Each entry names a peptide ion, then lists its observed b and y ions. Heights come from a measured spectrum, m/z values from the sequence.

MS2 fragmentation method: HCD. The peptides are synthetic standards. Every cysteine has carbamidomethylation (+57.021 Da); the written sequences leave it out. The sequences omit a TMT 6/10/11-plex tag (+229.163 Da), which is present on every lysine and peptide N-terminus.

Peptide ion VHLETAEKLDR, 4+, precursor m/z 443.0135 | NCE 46
175.119=44% [y1],233.652=14% [b2^2],290.146=4% [y2],
290.194=1% [b3^2],329.239=100% [b1],354.716=2% [b4^2],
380.748=4% [y4^2],403.230=4% [y3],445.269=2% [y5^2],
466.298=66% [b2],480.787=4% [y6^2],531.311=6% [y7^2],
579.382=3% [b3],595.833=3% [y8^2]

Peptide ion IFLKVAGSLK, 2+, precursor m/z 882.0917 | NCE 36
343.254=82% [b1],376.276=100% [y1],489.360=10% [y2],
490.323=23% [b2],530.370=3% [b5^2],565.889=5% [b6^2],
580.892=9% [y7^2],594.399=7% [b7^2],603.407=17% [b3],
633.413=28% [y4],637.434=11% [y8^2],637.915=10% [b8^2],
694.458=4% [b9^2],704.450=37% [y5],710.968=41% [y9^2],
803.519=58% [y6],960.665=77% [b4],1059.733=28% [b5],
1130.770=19% [b6],1160.777=21% [y7],1187.792=29% [b7],
1273.861=14% [y8],1274.824=17% [b8],1387.908=11% [b9],
1420.929=29% [y9]

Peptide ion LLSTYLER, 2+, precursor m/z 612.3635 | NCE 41
175.119=100% [y1],304.162=7% [y2],343.254=42% [b1],
417.246=6% [y3],456.338=25% [b2],543.370=19% [b3],
580.309=7% [y4],644.418=58% [b4],681.357=6% [y5],
768.389=18% [y6],807.481=41% [b5],881.473=29% [y7],
920.565=11% [b6],1049.608=12% [b7]

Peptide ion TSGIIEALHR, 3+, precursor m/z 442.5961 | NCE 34
156.593=5% [y2^2],175.119=29% [y1],213.135=3% [y3^2],
248.653=3% [y4^2],312.178=17% [y2],313.174=3% [y5^2],
331.218=5% [b1],369.716=2% [y6^2],418.250=10% [b2],
425.262=16% [y3],426.259=3% [y7^2],475.271=100% [b3],
496.299=44% [y4],588.355=92% [b4],625.342=63% [y5],
701.440=15% [b5],738.426=17% [y6],830.482=6% [b6],
901.519=2% [b7]

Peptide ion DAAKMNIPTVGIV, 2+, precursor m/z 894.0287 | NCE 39
231.170=2% [y2],345.197=10% [b1],416.234=5% [b2],
487.271=4% [b3],545.310=100% [b6^2],585.361=2% [y6],
601.852=45% [b7^2],650.378=6% [b8^2],686.415=1% [y11^2],
700.902=15% [b9^2],750.436=3% [b10^2],778.947=7% [b11^2],
844.529=5% [b4],975.570=3% [b5],1089.613=14% [b6],
1202.697=4% [b7]

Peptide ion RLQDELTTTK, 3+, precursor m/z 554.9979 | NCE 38
193.639=5% [b1^2],239.165=2% [y2^2],250.181=2% [b2^2],
289.689=2% [y3^2],314.211=5% [b3^2],340.213=1% [y4^2],
371.724=100% [b4^2],376.276=34% [y1],386.271=4% [b1],
436.245=75% [b5^2],477.323=51% [y2],492.787=28% [b6^2],
499.355=2% [b2],543.311=25% [b7^2],578.371=54% [y3],
593.835=7% [b8^2],644.359=3% [b9^2],679.419=40% [y4],
742.441=10% [b4],792.503=10% [y5],871.484=9% [b5],
921.545=11% [y6],984.568=5% [b6],1036.572=1% [y7],
1085.615=2% [b7]

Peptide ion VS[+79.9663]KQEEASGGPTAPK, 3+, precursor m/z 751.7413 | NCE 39
237.168=4% [y2^2],329.239=10% [b1],371.737=3% [y5^2],
376.276=14% [y1],427.251=1% [b3^2],473.328=100% [y2],
491.280=2% [b4^2],544.366=16% [y3],555.802=3% [b5^2],
620.323=4% [b6^2],645.413=7% [y4],655.841=2% [b7^2],
742.466=11% [y5],799.488=6% [y6],856.509=7% [y7],
879.494=2% [y13^2],943.541=6% [y8],1014.578=4% [y9],
1143.621=2% [y10]

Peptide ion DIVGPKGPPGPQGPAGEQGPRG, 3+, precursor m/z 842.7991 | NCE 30
345.197=88% [b1],386.215=12% [y4],458.281=62% [b2],
514.273=38% [y5],534.845=62% [b6^2],557.350=62% [b3],
563.355=100% [b7^2],611.882=38% [b8^2],614.371=38% [b4],
688.919=50% [b10^2],701.347=38% [y15^2],801.474=25% [b12^2],
829.985=25% [b13^2],868.427=25% [y9],925.449=25% [y10],
957.013=12% [y18^2],985.524=38% [y19^2],1125.703=12% [b7],
1150.560=25% [y12],1207.581=12% [y13],1304.634=38% [y14],
1401.687=12% [y15],1458.708=25% [y16]